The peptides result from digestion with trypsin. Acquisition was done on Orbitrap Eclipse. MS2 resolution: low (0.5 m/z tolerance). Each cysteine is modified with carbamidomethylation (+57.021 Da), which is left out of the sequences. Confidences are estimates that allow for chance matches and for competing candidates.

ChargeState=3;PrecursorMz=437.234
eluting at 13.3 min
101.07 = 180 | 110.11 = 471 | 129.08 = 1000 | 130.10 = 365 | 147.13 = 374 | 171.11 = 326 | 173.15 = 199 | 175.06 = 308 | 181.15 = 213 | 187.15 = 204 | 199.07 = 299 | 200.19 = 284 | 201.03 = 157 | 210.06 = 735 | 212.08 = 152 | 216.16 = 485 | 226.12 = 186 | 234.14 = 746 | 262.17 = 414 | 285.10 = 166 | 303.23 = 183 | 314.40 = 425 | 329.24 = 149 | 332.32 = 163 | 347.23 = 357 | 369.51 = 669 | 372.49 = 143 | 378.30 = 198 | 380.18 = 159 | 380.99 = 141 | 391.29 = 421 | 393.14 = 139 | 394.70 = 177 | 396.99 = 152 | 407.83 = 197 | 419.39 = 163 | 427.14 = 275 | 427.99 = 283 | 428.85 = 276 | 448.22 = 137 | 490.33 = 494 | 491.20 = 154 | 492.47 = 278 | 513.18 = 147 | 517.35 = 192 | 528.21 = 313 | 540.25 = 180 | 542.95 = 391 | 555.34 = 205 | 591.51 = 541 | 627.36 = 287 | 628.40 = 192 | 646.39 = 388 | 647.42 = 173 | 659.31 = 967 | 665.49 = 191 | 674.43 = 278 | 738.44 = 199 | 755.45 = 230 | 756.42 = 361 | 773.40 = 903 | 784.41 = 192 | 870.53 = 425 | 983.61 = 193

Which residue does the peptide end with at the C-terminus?
R = arginine.

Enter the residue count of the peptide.
Number of residues: 11.

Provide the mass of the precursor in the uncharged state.
With 1.00728 as the proton mass, (m/z − 1.00728) × 3 = 1308.680 Da.

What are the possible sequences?
KPTLDQHVESR
Posterior probability: 0.99

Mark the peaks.
  101.07 a1
  110.11 imm(H)
  175.06 y1
  210.06 y5+++
  226.12 b2
  262.17 y2
  314.40 y5++
  378.30 y6++
  391.29 y3
  490.33 y4
  491.20 y4 13C
  492.47 y8++
  542.95 y9++
  555.34 b5
  591.51 y10++
  627.36 y5
  738.44 y6-NH3
  755.45 y6
  870.53 y7
  983.61 y8